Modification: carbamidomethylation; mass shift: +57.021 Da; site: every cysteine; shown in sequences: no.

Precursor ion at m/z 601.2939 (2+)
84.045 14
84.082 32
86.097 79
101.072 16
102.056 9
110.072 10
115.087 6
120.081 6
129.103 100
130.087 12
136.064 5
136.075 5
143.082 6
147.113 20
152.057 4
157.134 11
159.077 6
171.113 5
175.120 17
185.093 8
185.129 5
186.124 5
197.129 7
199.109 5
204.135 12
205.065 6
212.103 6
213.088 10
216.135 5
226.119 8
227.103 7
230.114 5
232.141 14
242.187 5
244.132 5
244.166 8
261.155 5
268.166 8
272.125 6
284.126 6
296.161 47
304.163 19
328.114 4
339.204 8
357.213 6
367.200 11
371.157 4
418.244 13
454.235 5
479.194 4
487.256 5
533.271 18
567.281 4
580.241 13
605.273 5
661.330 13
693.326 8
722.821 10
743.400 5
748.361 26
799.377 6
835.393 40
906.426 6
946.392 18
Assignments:
- 84.045: a1
- 86.097: immonium L/I
- 101.072: immonium Q
- 175.120: y1
- 197.129: a2
- 212.103: internal AAS-H2O
- 226.119: internal SVG-H2O
- 230.114: internal AAS
- 232.141: y2
- 244.132: internal SVG
- 268.166: a3
- 296.161: b3
- 339.204: a4
- 367.200: b4
- 418.244: y4
- 454.235: b5
- 533.271: y5
- 661.330: y6
- 748.361: y7
- 835.393: y8
- 906.426: y9
Shortlist:
1) [Gln->pyro-Glu]-QIAASSQDSVGR | high, 99%
Elemental formula: C48H80N16O20; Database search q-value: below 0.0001; Organism: Homo sapiens; Residues the ladder does not order: Q1-A3, S9-V10

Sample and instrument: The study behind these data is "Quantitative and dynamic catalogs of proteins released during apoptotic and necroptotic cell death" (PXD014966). Sample organism: Homo sapiens. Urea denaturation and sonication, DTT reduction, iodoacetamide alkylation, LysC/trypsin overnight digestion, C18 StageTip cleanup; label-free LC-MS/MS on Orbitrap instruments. Conditions of this sample: treatment: vehicle (DMSO); time: 7 h; method: label-free. The protease used was trypsin. How were the ions fragmented? By HCD.